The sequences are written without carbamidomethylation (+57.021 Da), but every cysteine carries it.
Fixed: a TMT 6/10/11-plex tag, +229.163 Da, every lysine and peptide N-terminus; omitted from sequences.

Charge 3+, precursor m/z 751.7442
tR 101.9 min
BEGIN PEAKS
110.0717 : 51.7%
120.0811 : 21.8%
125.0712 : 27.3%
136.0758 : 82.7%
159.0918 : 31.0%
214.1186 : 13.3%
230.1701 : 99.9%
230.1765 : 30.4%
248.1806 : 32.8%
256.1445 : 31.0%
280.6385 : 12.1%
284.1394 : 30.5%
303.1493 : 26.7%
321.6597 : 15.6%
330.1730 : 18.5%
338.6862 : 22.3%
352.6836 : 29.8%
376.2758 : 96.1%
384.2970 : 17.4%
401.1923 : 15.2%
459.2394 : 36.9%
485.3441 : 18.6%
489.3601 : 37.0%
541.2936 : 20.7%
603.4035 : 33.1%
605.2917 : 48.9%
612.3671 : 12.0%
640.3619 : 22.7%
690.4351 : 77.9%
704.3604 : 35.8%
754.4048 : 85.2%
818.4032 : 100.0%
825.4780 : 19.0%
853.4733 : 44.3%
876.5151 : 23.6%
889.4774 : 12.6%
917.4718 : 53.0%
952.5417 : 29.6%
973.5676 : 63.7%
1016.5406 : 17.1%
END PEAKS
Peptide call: M[Oxidation]NNVNVVYTPWSNLK (prob. 99%)
Elemental formula: C96[13C]8H163N23[15N]2O28S | Calculated mass: 2252.2029 Da | Precursor error: +3.5 ppm | Intensity explained: 73% | Bond coverage: 11 of 14 | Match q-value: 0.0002 | Protein: Coiled-coil domain-containing protein 25 (CCDC25, Q86WR0) | Order not shown by the fragments: M1-N3, Y8-T9
What each peak is: 136.0758: immonium Y, 159.0918: immonium W, 214.1186: internal-NV, 230.1701: cleaved tag, 256.1445: internal-PW-28, 284.1394: internal-PW, 376.2758: y1, 489.3601: y2, 541.2936: b3-64, 603.4035: y3, 605.2917: b3, 640.3619: b4-64, 690.4351: y4, 704.3604: b4, 754.4048: b5-64, 818.4032: b5, 853.4733: b6-64, 876.5151: y5, 889.4774: a6, 917.4718: b6, 952.5417: b7-64, 973.5676: y6, 1016.5406: b7

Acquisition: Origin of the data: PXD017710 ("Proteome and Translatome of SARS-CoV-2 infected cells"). The specimen is from Homo sapiens. Recorded for this sample: run type: fraction series; material: cells; fraction: 8. The peptides result from digestion with trypsin. Instrument: Q Exactive HF (fragmentation by HCD).